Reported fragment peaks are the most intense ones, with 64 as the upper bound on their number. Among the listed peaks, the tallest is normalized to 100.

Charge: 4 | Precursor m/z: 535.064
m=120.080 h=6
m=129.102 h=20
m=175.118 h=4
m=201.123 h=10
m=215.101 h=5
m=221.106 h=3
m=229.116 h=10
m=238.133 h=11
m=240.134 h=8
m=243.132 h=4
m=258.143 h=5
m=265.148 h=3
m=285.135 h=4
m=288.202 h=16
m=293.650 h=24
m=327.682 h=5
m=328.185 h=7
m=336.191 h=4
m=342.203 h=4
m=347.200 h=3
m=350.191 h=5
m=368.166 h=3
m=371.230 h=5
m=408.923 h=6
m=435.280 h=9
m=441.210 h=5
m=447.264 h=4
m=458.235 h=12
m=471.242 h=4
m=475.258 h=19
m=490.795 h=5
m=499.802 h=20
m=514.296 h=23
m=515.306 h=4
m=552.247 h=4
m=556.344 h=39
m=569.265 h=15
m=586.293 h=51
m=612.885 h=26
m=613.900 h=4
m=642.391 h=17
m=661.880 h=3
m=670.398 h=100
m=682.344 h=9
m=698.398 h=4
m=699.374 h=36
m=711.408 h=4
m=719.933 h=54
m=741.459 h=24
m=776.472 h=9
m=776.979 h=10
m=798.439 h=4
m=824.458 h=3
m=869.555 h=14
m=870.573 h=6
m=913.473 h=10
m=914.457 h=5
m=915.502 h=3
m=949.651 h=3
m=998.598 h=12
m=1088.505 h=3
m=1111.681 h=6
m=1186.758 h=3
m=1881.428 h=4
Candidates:
#1 KSNQQLVDIIEKVKPEIR (confidence 0.99)
PTMs: none
Formula: C94H165N27O29
Share of listed intensity explained: 84%
Protein match: Proteasome activator complex subunit 3 (PSME3, P61289)
Protein's organism: Homo sapiens
Neutral mass: 2136.227 Da
Labelled peaks:
- y1, 175.118
- y2, 288.202
- y4, 514.296
- y5, 642.391
- y6, 741.459
- y6^2, 371.230
- y7, 869.555
- y7^2, 435.280
- y8, 998.598
- y8^2, 499.802
- y9, 1111.681
- y9^2, 556.344
- y10^2, 612.885
- y10^3, 408.923
- y11^2, 670.398
- y11^3, 447.264
- y12^2, 719.933
- y13^2, 776.472
- b4, 458.235
- b5, 586.293
- b5^2, 293.650
- b6, 699.374
- b6^2, 350.191
- b7, 798.439
- b8, 913.473
- y8-18^2, 490.795
- y11-17^2, 661.880
- b4-17, 441.210
- b4-17^2, 221.106
- b5-17, 569.265
- b5-17^2, 285.135
- b6-17, 682.344
- internal DI-28, 201.123
- internal VD, 215.101
- internal DI, 229.116
- internal EK-18, 240.134
- internal IE, 243.132
- internal EK, 258.143
- internal LVD, 328.185
- internal DII, 342.203
- internal DIIE, 471.242
- y13^2 M+1, 776.979

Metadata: Sample from Homo sapiens. Fragmentation mode: HCD.